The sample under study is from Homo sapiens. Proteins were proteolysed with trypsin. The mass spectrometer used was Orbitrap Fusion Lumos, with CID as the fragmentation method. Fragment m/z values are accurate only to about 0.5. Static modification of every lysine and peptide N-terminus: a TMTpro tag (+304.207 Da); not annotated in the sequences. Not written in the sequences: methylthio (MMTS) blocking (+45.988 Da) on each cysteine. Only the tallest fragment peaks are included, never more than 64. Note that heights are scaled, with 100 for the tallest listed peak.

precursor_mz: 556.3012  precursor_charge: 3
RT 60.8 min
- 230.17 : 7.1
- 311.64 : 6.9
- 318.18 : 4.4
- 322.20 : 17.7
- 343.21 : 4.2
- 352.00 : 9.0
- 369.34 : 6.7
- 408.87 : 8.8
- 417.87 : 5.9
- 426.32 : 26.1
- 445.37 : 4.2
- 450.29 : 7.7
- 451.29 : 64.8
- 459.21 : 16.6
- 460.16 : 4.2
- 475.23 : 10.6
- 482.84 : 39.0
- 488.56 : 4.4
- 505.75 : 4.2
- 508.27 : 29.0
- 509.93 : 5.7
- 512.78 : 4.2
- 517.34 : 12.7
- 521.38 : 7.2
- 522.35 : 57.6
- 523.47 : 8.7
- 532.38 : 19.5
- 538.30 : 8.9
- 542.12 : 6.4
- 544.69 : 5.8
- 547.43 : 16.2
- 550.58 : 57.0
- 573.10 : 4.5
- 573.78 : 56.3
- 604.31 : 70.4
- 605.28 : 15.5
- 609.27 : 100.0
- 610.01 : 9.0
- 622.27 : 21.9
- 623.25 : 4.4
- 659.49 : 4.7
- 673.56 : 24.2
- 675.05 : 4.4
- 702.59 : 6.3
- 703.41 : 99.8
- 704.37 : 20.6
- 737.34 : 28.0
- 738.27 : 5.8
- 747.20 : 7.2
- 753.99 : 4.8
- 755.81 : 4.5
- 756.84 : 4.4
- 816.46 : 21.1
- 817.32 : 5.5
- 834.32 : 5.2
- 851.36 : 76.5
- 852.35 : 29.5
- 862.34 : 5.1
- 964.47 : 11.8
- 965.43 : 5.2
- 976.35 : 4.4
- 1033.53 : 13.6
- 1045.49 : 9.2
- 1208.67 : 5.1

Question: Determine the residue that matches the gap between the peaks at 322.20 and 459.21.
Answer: The gap is 137.01, which matches histidine (H), residue mass 137.06.

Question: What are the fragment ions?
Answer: y3^2 at 230.17, y4^2 at 311.64, y2 at 322.20, y5^2 at 369.34, b5^2 at 408.87, y6^2 at 426.32, y3 at 459.21, y3 iso1 at 460.16, b2 at 475.23, y7^2 at 482.84, y8^2 at 532.38, precursor-18^3 at 550.58, b3 at 604.31, y4 at 622.27, y4 iso1 at 623.25, b9^2 at 673.56, b4 at 703.41, b4 iso1 at 704.37, y5 at 737.34, y5 iso1 at 738.27, b5 at 816.46, b5 iso1 at 817.32, y6-17 at 834.32, y6 at 851.36, y6 iso1 at 852.35, y7 at 964.47, y7 iso1 at 965.43, b7 or y8-18 at 1045.49, b8 at 1208.67

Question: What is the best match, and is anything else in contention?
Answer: {"GLEVINDYHFR": "99%"}